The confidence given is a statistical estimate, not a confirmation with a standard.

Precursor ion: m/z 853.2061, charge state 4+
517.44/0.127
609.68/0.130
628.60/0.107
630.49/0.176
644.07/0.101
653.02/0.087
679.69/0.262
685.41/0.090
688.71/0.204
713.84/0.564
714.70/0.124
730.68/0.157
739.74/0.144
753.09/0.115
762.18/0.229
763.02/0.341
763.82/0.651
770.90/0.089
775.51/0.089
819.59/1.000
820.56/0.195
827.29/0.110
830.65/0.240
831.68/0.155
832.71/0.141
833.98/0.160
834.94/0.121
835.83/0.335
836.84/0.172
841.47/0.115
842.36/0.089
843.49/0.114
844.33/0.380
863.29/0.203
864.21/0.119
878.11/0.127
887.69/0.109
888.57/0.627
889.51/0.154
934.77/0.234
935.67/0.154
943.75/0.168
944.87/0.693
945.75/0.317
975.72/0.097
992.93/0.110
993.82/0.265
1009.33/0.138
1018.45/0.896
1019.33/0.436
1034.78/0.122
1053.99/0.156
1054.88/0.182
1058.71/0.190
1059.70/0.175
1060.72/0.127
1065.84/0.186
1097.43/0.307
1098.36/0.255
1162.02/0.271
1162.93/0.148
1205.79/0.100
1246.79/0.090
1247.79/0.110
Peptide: ASLDRPFTSLESAFYSIVGLNSLGAQVPDVKK (prob. 90%)
Chemical formula: C154H245N39O48
Theoretical neutral mass: 3408.7929 Da
Error: +0.7 ppm
Bond coverage: 11 of 31
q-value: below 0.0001
Source protein: Dolichyl-diphosphooligosaccharide--protein glycosyltransferase subunit 2 (Rpn2, P25235)
Precursor neutral mass: 3408.795 Da
Labelled peaks:
517.44/0.127 = ?
609.68/0.130 = ?
628.60/0.107 = y12 2+
630.49/0.176 = ?
644.07/0.101 = ?
653.02/0.087 = b12 2+
679.69/0.262 = ?
685.41/0.090 = y6
688.71/0.204 = ?
713.84/0.564 = ?
714.70/0.124 = ?
730.68/0.157 = ?
739.74/0.144 = ?
753.09/0.115 = ?
762.18/0.229 = ?
763.02/0.341 = y15 2+
763.82/0.651 = ?
770.90/0.089 = ?
775.51/0.089 = ?
819.59/1.000 = y16 2+
820.56/0.195 = ?
827.29/0.110 = ?
830.65/0.240 = ?
831.68/0.155 = ?
832.71/0.141 = ?
833.98/0.160 = ?
834.94/0.121 = ?
835.83/0.335 = ?
836.84/0.172 = ?
841.47/0.115 = ?
842.36/0.089 = ?
843.49/0.114 = b15 2+
844.33/0.380 = ?
863.29/0.203 = y17 2+
864.21/0.119 = ?
878.11/0.127 = ?
887.69/0.109 = ?
888.57/0.627 = b8
889.51/0.154 = b8 isotope
934.77/0.234 = ?
935.67/0.154 = ?
943.75/0.168 = b17 2+
944.87/0.693 = y18 2+
945.75/0.317 = ?
975.72/0.097 = ?
992.93/0.110 = b18 2+
993.82/0.265 = ?
1009.33/0.138 = ?
1018.45/0.896 = y19 2+
1019.33/0.436 = ?
1034.78/0.122 = ?
1053.99/0.156 = ?
1054.88/0.182 = ?
1058.71/0.190 = ?
1059.70/0.175 = ?
1060.72/0.127 = ?
1065.84/0.186 = ?
1097.43/0.307 = y21 2+
1098.36/0.255 = ?
1162.02/0.271 = ?
1162.93/0.148 = ?
1205.79/0.100 = ?
1246.79/0.090 = ?
1247.79/0.110 = ?

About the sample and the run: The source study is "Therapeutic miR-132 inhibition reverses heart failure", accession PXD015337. Sample from Rattus norvegicus. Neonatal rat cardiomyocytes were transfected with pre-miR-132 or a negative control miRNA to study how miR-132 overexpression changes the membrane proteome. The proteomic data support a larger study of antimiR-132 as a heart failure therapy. Proteins were cut into peptides with trypsin. Instrument for these spectra: Orbitrap Fusion Lumos. Expect fragment mass errors of up to 0.5 m/z.